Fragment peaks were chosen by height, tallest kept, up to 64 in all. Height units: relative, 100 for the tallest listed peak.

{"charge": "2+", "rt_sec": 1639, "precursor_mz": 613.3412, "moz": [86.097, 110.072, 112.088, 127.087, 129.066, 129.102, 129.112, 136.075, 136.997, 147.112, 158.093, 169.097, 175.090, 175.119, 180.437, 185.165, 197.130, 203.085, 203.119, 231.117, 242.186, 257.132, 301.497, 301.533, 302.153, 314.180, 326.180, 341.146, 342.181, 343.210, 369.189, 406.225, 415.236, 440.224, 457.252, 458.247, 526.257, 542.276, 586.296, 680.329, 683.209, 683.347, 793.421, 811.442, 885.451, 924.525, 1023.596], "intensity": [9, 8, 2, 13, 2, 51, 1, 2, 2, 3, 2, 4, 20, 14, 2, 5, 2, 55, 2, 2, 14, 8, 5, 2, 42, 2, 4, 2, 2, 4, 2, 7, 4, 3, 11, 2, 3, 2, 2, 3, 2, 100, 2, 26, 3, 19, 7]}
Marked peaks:
Imm-L/I	86.097
Imm-R-NH3	112.088
y(1)-NH3	158.093
int PA	169.097
a(2)	175.090
y(1)	175.119
b(2)	203.085
int MV-CO	203.119
int MV	231.117
int LK	242.186
b(3)	302.153
y(3)-NH3	326.180
int PEN	341.146
y(6)++	342.181
y(3)	343.210
y(7)++	406.225
b(4)	415.236
y(4)-NH3	440.224
y(4)	457.252
y(5)	586.296
y(6)	683.347
y(7)	811.442
y(8)	924.525
y(9)	1023.596
Likeliest peptide: AMVLKPENPAR, 0.99
Precursor error: +2.4 ppm | Cleavages seen: 8 of 10 | Precursor neutral mass: 1224.668 Da

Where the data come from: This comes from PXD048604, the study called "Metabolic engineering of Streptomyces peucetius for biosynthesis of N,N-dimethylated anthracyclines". The sample material stems from Streptomyces peucetius subsp. caesius. Proteins were proteolysed with trypsin. Measured on Q Exactive HF (HCD).